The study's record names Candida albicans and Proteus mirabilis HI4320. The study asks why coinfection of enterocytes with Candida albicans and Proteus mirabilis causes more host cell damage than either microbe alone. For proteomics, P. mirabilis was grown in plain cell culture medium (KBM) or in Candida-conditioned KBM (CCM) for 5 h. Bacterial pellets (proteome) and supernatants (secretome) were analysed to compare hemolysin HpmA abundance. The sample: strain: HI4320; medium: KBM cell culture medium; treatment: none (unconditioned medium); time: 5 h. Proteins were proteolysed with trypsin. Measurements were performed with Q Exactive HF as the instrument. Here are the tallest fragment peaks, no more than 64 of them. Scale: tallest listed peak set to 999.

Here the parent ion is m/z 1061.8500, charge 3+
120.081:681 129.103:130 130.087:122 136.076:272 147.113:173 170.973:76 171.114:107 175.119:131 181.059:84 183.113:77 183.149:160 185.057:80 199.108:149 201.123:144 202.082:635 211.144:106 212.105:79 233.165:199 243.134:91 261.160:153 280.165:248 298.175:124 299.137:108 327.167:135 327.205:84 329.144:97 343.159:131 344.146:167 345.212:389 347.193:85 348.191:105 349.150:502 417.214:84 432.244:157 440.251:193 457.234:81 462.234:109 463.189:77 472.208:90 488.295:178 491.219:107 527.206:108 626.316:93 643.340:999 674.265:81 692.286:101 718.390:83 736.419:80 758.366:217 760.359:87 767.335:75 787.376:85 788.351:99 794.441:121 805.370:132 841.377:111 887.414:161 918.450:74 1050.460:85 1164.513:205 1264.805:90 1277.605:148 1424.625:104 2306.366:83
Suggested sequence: SNFIDDILVNDLESALFINYEDPNSPTK - firm
Modified residues: none
Elemental formula: C142H215N33O50
Error: -0.4 ppm
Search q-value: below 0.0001
Protein match: Uncharacterized protein (PMI1121, B4ETQ3)
Residues: 88-115
Fragment ions:
147.113: y1
345.212: y3
432.244: y4
643.340: y6
758.366: y7
887.414: y8
1164.513: y10
1277.605: y11
202.082: b2
349.150: b3
462.234: b4
692.286: b6
805.370: b7
918.450: b8
129.103: y1-H2O
130.087: y1-NH3
327.205: y3-H2O
626.316: y6-NH3
185.057: b2-NH3
788.351: b7-NH3
171.114: internal PT-CO
199.108: internal PT
212.105: internal PN
233.165: internal FI-CO
243.134: internal LE
261.160: internal FI
329.144: internal VND
343.159: internal NDL
344.146: internal IDD
120.081: immonium F
136.076: immonium Y